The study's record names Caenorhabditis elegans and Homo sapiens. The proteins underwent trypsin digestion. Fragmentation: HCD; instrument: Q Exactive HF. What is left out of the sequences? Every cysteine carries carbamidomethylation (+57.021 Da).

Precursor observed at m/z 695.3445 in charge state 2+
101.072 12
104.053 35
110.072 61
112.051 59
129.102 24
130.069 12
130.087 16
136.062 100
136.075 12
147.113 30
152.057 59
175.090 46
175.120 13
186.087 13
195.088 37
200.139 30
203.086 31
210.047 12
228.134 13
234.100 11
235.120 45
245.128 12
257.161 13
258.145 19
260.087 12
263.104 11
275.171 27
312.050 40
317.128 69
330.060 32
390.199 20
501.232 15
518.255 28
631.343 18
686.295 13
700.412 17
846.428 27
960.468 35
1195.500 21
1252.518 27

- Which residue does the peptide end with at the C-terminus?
  K (lysine).

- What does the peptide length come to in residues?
  Residue count: 12.

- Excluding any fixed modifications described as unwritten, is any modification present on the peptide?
  No.

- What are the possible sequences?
  MANLNSQIQDQK (99%)

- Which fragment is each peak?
  y(1) (147.113), y(2) (275.171), y(3) (390.199), y(4) (518.255), y(5) (631.343), y(7) (846.428), y(8) (960.468), b(2) (203.086), b(3) (317.128), y(1)-H2O (129.102), y(1)-NH3 (130.087), y(2)-H2O (257.161), y(2)-NH3 (258.145), y(4)-NH3 (501.232), a(2) (175.090), immonium Q (101.072), immonium M (104.053)

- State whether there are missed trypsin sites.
  No missed sites.

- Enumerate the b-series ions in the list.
  b2 and b3.

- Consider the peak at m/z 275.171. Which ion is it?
  The signal at m/z 275.171 corresponds to y(2), namely the last 2 residues (QK), charge 1+.